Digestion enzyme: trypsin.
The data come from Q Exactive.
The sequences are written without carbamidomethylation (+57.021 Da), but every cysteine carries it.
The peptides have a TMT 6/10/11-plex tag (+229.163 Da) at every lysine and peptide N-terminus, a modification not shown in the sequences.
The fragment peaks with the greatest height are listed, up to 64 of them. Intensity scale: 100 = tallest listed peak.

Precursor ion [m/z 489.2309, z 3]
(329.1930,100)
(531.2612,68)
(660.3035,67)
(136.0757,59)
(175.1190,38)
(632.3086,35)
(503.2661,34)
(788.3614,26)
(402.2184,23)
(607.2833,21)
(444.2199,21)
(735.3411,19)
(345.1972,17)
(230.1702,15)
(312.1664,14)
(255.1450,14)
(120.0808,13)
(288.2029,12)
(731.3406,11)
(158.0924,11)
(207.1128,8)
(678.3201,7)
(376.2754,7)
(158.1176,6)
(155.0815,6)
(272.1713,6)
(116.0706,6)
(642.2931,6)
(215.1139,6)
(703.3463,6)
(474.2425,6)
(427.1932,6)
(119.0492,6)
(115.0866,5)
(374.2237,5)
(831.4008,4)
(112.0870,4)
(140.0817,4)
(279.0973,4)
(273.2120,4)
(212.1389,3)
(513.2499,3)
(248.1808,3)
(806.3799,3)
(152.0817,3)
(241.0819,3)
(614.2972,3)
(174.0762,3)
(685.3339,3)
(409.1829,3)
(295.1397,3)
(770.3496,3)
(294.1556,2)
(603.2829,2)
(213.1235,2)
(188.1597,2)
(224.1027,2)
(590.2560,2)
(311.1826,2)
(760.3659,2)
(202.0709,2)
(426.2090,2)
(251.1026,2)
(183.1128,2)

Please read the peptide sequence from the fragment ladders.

The precursor, m/z 489.2309 with charge state 3+, has neutral mass 1464.671 Da.

y ions: C-terminus first, starting mass water plus a proton (19.018):
y1 175.1190: +156.1012 = R
y2 272.1713: +97.0523 = P
y3 329.1930: +57.0217 = G
y4 444.2199: +115.0269 = D
y5 607.2833: +163.0634 = Y
y6 678.3201: +71.0368 = A
y7 735.3411: +57.0210 = G
y8 806.3799: +71.0388 = A
What remains between the final y ion and the whole peptide (MH+)? 659.30 = residues not identified by this step

b ions, from the N-terminus, starting at a proton (1.007):
b1 345.1972: +344.1899 = D with the terminal +229.16
b2 402.2184: +57.0212 = G
b3 531.2612: +129.0428 = E
b4 660.3035: +129.0423 = E
b5 731.3406: +71.0371 = A
b6 788.3614: +57.0208 = G

This spectrum was matched to DGEEAGAYDGPR, which has a computed mass of 1464.668 Da.

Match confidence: 99%
Fragment annotation: y3 = 329.1930 | b3 = 531.2612 | b4 = 660.3035 | imm. Y = 136.0757 | y1 = 175.1190 | a4 = 632.3086 | a3 = 503.2661 | b6 = 788.3614 | b2 = 402.2184 | y5 = 607.2833 | y4 = 444.2199 | y7 = 735.3411 | b1 = 345.1972 | tag ion = 230.1702 | y3-17 = 312.1664 | y2-17 = 255.1450 | b5 = 731.3406 | y1-17 = 158.0924 | y6 = 678.3201 | internal-GP = 155.0815 | y2 = 272.1713 | b4-18 = 642.2931 | a5 = 703.3463 | y4-17 = 427.1932 | a2 = 374.2237 | imm. R-17 = 112.0870 | internal-YD = 279.0973 | b3-18 = 513.2499 | y8 = 806.3799 | y5-18^2 = 295.1397 | b6-18 = 770.3496 | y5-17 = 590.2560 | y3-18 = 311.1826 | a6 = 760.3659 | y4-18 = 426.2090 | internal-YD-28 = 251.1026